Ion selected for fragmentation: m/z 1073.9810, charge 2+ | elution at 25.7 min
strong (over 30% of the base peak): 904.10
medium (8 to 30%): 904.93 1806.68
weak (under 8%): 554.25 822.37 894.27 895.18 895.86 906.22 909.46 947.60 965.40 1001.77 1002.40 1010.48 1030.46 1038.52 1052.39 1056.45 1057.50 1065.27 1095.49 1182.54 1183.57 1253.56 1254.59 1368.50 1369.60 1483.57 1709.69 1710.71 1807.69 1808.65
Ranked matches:
  GPVPPEDDASGSESFQSNAQK, probability 90%
Modified residues: none
Chemical formula: C89H135N25O37
Calculated mass: 2145.9451 Da
Matched intensity: 3%
Bonds covered: 4 of 20
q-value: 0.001
Interpreted peaks: y7+ at 822.37; y8+ at 909.46; y9+ at 1038.52; b10+ at 965.40

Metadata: Recorded for this sample: run type: standard; material: synthetic tryptic peptide pool. Fragmentation: CID; instrument: Orbitrap Fusion ETD. MS2 resolution: low (0.5 m/z tolerance). Material: synthetic peptides.